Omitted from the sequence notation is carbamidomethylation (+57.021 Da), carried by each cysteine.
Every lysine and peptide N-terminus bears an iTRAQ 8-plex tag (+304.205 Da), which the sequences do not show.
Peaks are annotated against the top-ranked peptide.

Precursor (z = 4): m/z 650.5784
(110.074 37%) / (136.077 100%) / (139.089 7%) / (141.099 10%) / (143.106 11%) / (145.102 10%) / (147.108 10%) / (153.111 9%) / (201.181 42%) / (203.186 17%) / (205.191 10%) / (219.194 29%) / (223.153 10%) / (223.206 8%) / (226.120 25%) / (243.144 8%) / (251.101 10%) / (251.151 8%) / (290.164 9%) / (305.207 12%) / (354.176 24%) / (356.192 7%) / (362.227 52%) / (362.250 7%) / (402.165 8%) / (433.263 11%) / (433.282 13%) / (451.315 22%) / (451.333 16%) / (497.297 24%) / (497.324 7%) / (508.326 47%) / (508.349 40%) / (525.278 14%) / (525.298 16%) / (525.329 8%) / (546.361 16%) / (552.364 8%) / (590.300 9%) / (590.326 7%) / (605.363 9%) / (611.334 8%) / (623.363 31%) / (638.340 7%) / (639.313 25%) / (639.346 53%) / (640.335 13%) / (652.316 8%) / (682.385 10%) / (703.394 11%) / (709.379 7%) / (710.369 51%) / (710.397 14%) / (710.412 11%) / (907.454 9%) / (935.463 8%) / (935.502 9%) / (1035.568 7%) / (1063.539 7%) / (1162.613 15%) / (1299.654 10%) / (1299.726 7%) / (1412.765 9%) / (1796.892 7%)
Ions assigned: 451.315 -> y1 +K, 508.349 -> y2 +G, 623.363 -> y3 +D, 362.227 -> b1 +G, 525.298 -> b2 +Y, 639.346 -> b3 +N, 710.369 -> b4 +A, 935.502 -> b6 +PQ, 1063.539 -> b7 +Q, 1162.613 -> b8 +V, 1299.654 -> b9 +H, 1412.765 -> b10 +I, 907.454 -> b14(2+), 605.363 -> y3-H2O, 1796.892 -> b14-NH3, 497.297 -> a2, 611.334 -> a3, 223.153 -> int HI-CO, 251.151 -> int HI, 354.176 -> int PQQ, 356.192 -> int QQV, 590.300 -> int PQQVH, 136.077 -> imm. Y
Ranked matches:
1) GYNAPQQVHITQGDYDGK: high
Mods: only the fixed ones | Calculated monoisotopic mass: 2598.3288 Da | Precursor error: -17.0 ppm | Matched intensity: 49% | Bond coverage: 13 of 17 | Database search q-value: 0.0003 | Observed mass: 2598.284 Da | Order not fixed by the main ion series: P5-Q6, T11-D14

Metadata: Sample species: Arachis hypogaea. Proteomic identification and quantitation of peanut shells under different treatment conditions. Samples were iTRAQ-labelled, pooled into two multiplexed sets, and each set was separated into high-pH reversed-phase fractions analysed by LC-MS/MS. Digestion was done with trypsin. Mass spectrometer used: TripleTOF 5600.